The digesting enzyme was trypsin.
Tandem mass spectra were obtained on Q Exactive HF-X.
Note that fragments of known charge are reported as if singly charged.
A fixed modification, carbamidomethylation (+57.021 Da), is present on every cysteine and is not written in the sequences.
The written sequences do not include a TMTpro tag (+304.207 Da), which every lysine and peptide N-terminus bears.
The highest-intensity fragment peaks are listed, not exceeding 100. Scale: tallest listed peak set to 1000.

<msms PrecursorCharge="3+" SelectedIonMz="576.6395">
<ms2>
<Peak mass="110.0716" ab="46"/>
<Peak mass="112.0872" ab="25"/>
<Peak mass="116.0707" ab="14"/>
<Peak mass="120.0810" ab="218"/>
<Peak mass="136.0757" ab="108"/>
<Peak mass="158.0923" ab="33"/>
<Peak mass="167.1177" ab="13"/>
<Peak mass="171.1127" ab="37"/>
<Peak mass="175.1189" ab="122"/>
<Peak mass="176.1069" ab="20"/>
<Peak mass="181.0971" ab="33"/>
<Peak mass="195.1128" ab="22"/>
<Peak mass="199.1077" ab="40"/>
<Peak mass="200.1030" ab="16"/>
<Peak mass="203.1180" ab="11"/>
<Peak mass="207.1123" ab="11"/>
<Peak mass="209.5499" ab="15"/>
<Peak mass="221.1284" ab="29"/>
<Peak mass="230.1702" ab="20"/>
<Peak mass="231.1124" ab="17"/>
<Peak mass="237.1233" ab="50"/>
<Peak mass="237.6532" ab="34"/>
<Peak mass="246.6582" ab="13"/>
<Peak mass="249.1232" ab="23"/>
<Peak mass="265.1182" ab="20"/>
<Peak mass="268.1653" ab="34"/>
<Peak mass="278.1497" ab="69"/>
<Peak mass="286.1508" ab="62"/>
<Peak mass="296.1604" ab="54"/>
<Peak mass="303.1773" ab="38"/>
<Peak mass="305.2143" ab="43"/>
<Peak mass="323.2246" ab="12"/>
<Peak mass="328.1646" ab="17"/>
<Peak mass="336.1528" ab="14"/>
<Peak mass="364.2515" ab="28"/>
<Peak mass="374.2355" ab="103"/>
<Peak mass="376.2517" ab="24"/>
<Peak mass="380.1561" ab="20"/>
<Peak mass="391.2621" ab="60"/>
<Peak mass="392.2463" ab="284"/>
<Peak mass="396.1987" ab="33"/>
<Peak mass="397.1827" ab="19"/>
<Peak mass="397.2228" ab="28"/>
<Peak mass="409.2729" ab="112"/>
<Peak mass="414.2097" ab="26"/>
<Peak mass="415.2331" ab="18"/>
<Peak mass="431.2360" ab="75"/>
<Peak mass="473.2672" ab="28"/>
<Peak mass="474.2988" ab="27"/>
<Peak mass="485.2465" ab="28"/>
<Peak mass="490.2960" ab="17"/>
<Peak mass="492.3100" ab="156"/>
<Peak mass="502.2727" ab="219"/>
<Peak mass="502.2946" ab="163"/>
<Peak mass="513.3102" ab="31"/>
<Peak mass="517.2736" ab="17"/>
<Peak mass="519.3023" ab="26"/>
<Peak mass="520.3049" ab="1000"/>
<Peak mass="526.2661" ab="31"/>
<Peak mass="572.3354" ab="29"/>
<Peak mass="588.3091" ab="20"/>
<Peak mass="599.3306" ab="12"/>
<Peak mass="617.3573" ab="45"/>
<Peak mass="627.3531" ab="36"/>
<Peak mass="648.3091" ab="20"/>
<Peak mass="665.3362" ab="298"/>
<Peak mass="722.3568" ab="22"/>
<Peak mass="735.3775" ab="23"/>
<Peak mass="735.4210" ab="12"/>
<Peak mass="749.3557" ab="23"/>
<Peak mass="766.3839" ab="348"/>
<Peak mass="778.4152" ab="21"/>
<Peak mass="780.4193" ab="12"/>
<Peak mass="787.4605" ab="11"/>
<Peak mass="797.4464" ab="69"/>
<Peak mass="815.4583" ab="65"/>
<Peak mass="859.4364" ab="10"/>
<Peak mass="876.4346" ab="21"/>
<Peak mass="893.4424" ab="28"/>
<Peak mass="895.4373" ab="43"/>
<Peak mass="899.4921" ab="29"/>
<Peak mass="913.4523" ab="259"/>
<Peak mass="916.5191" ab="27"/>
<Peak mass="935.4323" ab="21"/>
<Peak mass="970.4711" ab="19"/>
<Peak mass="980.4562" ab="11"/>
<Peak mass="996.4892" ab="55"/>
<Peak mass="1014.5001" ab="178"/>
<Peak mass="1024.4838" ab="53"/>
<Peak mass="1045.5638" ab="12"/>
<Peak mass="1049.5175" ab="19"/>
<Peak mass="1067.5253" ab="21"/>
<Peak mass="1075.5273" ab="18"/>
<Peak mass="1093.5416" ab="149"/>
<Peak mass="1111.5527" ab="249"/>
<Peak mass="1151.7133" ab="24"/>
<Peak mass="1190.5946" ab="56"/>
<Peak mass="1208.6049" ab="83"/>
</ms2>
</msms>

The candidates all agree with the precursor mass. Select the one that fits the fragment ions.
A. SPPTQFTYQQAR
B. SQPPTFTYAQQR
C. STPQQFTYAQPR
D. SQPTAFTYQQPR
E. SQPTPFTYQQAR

Option B. The matched b and y ions number 7 for A, 14 for B, 3 for C, 6 for D and 11 for E.

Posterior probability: 99%
Marked peaks: 112.0872 -> immonium R-NH3, 120.0810 -> immonium F, 136.0757 -> immonium Y, 158.0923 -> y1-NH3, 167.1177 -> internal PP-CO, 171.1127 -> internal PT-CO, 175.1189 -> y1, 181.0971 -> internal PT-H2O, 195.1128 -> internal PP, 199.1077 -> internal PT, 200.1030 -> internal AQ, 221.1284 -> internal TF-CO, 231.1124 -> internal TF-H2O, 237.1233 -> internal TY-CO, 249.1232 -> internal TF, 265.1182 -> internal TY, 278.1497 -> internal PPT-H2O, 286.1508 -> y2-NH3, 296.1604 -> internal PPT, 303.1773 -> y2, 305.2143 -> tag ion, 336.1528 -> internal TYA, 364.2515 -> a1, 392.2463 -> b1, 414.2097 -> y3-NH3, 431.2360 -> y3, 485.2465 -> y4-NH3, 492.3100 -> a2, 502.2727 -> y4, 502.2946 -> b2-H2O, 520.3049 -> b2, 617.3573 -> b3, 648.3091 -> y5-NH3, 665.3362 -> y5, 749.3557 -> y6-NH3, 766.3839 -> y6, 787.4605 -> a5, 797.4464 -> b5-H2O, 815.4583 -> b5, 895.4373 -> y7-H2O, 913.4523 -> y7, 996.4892 -> y8-H2O, 1014.5001 -> y8, 1045.5638 -> b7-H2O, 1093.5416 -> y9-H2O, 1111.5527 -> y9, 1190.5946 -> y10-H2O, 1208.6049 -> y10